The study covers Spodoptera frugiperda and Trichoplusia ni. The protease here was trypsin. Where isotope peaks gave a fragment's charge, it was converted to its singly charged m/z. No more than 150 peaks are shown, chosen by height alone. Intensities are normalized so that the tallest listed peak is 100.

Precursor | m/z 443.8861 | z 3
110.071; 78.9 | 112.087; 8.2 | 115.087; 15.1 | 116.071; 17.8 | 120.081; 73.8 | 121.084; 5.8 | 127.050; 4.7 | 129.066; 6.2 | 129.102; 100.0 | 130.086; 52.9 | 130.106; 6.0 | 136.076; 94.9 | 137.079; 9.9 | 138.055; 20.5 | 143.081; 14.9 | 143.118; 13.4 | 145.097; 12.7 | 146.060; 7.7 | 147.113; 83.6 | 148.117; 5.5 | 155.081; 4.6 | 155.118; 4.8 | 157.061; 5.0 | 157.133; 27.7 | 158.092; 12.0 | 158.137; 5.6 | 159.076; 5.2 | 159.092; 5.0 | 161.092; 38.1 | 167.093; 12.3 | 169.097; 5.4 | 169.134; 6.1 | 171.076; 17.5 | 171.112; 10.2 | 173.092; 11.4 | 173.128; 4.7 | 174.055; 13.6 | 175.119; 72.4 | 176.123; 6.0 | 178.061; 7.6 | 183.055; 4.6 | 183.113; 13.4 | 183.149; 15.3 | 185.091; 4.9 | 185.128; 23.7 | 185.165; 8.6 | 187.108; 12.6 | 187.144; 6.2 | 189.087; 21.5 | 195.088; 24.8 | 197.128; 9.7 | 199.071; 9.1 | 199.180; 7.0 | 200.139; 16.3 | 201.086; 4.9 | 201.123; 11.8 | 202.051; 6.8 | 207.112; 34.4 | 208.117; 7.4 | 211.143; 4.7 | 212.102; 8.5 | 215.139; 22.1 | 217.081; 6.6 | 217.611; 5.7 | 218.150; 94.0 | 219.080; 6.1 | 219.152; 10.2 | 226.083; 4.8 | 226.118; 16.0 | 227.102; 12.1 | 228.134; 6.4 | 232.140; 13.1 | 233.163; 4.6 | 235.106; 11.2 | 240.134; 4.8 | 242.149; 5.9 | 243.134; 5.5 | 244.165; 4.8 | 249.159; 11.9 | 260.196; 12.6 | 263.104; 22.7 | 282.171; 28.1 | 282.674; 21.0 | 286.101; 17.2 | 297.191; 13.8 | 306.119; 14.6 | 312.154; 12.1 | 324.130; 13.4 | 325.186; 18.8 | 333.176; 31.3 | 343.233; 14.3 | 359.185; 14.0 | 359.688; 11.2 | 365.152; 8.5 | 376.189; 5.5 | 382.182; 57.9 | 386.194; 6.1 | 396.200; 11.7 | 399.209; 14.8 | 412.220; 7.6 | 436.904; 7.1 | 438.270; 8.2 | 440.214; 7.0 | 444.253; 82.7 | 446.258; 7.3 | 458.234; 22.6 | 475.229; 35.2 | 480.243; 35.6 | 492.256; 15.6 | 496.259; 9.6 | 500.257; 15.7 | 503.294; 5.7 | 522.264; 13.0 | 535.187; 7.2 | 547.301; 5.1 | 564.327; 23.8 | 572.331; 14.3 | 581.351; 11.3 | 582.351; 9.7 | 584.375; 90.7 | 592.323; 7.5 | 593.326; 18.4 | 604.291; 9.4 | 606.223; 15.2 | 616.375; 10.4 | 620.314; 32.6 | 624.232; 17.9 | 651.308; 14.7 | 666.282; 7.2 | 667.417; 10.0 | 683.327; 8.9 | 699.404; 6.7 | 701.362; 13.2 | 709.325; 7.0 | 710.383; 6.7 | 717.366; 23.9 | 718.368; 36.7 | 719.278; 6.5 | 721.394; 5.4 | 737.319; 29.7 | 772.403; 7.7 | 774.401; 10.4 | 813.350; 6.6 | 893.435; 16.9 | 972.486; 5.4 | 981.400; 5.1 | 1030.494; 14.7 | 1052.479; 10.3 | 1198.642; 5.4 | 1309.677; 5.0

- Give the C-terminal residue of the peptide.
  K, that is, lysine.

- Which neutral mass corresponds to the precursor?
  1328.636 Da, calculated as (m/z − 1.00728) × 3.

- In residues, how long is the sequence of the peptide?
  Peptide length = 13 residues.

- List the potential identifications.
  IEGHGDGAIFDAK
Posterior probability: 0.99

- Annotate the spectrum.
  110.07 [H immonium] | 120.08 [F immonium] | 121.08 [F immonium M+1] | 129.10 [y1-H2O] | 130.09 [y1-NH3] | 130.11 [y1-H2O M+1] | 147.11 [y1] | 148.12 [y1 M+1] | 167.09 [y3^2] | 200.14 [y2-H2O] | 201.12 [y2-NH3] | 215.14 [a2] | 218.15 [y2] | 219.15 [y2 M+1] | 242.15 [internal-GAI] | 243.13 [b2] | 306.12 [internal-EGH-H2O] | 324.13 [internal-EGH] | 333.18 [y3] | 376.19 [internal-IFD] | 480.24 [y4] | 593.33 [y5] | 666.28 [b7] | 709.33 [a8] | 737.32 [b8] | 893.44 [y9] | 1030.49 [y10]